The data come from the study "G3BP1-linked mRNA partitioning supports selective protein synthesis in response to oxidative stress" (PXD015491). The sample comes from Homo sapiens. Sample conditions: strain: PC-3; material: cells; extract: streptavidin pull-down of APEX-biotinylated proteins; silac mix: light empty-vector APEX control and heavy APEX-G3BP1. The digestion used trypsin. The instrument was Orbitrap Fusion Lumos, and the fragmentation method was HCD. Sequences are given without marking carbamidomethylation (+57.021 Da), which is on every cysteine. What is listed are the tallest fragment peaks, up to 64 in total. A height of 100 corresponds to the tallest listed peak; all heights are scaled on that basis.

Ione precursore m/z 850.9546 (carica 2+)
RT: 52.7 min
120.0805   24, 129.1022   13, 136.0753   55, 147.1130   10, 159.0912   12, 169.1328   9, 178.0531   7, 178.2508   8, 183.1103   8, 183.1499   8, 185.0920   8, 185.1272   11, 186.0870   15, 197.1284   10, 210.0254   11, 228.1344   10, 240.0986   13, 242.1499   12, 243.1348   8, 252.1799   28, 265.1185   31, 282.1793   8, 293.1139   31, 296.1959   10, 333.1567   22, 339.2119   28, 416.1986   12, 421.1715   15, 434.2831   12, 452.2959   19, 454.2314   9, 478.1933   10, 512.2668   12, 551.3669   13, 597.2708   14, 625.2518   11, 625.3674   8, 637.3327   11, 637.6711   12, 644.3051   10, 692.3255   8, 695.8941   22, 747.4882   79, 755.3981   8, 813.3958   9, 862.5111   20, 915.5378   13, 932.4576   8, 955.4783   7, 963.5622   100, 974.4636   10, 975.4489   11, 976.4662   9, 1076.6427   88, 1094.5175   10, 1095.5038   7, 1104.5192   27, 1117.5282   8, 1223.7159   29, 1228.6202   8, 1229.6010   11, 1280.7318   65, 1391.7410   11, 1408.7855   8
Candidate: YEQGFITDPVVLSPK(+8.01)
Confidence: 99%
PTMs: a heavy SILAC label on K15
Monoisotopic mass: 1699.8912 Da
Precursor mass error: +2.0 ppm
Matched intensity: 65%
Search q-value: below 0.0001
Taxon: Homo sapiens
Order not shown by the fragments: Y1-E2, P9-V10, P14-K15
Fragment annotation:
120.0805   24 immonium F, 129.1022   13 none, 136.0753   55 immonium Y, 147.1130   10 none, 159.0912   12 none, 169.1328   9 int(PV-28), 178.0531   7 none, 178.2508   8 none, 183.1103   8 none, 183.1499   8 none, 185.0920   8 int(SP), 185.1272   11 none, 186.0870   15 int(QG), 197.1284   10 int(PV), 210.0254   11 none, 228.1344   10 none, 240.0986   13 none, 242.1499   12 none, 243.1348   8 none, 252.1799   28 y2, 265.1185   31 a2, 282.1793   8 none, 293.1139   31 b2, 296.1959   10 int(PVV), 333.1567   22 int(QGF), 339.2119   28 y3, 416.1986   12 none, 421.1715   15 b3, 434.2831   12 y4-18, 452.2959   19 y4, 454.2314   9 none, 478.1933   10 b4, 512.2668   12 none, 551.3669   13 y5, 597.2708   14 none, 625.2518   11 none, 625.3674   8 none, 637.3327   11 none, 637.6711   12 none, 644.3051   10 none, 692.3255   8 none, 695.8941   22 y13-18^2, 747.4882   79 y7, 755.3981   8 none, 813.3958   9 none, 862.5111   20 y8, 915.5378   13 none, 932.4576   8 none, 955.4783   7 none, 963.5622   100 y9, 974.4636   10 none, 975.4489   11 none, 976.4662   9 none, 1076.6427   88 y10, 1094.5175   10 none, 1095.5038   7 none, 1104.5192   27 none, 1117.5282   8 none, 1223.7159   29 y11, 1228.6202   8 none, 1229.6010   11 none, 1280.7318   65 y12, 1391.7410   11 none, 1408.7855   8 y13